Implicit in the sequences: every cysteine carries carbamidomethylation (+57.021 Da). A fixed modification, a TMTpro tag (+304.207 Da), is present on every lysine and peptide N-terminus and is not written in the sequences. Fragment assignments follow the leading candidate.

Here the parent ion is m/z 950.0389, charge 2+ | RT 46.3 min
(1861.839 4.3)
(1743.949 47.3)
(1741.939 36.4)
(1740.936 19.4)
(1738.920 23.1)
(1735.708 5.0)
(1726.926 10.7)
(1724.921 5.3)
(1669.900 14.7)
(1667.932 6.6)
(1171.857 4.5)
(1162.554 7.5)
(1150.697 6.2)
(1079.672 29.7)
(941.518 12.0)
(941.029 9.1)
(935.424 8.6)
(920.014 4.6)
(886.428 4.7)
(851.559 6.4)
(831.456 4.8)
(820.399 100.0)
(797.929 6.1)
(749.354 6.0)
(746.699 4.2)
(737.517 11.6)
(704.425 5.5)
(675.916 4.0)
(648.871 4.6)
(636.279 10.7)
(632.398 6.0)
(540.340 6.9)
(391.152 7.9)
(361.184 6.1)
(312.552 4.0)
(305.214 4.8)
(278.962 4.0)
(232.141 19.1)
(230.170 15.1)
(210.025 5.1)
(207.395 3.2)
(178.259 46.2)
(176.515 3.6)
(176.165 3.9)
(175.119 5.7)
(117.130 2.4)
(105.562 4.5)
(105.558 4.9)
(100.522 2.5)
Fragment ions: y1 at 175.119, y2 at 232.141, y3 at 361.184, y6 at 636.279, y7 at 749.354, y8 at 820.399, y9 at 935.424, y11 at 1162.554, b1 at 737.517, b2 at 851.559, b4 at 1079.672, b6^2 at 632.398, b7^2 at 675.916, b8^2 at 704.425, b10 at 1667.932, parent-18^2 at 941.029, parent-17^2 at 941.518, whole tag at 305.214
Ranked matches:
- KNIDALSGMEGR: 0.99
Mods: only the fixed ones; Chemical formula: C68[13C]14H141N19[15N]4O25S; Error: +4.8 ppm; Intensity explained: 45%; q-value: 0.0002; Species: Mus musculus; Measured neutral mass: 1898.063 Da; Residues the ladder does not order: none

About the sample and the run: Sample origin: Mus musculus. Sample details: material: heart. The peptides result from digestion with trypsin. Tandem mass spectra were obtained on Orbitrap Fusion Lumos by means of HCD fragmentation.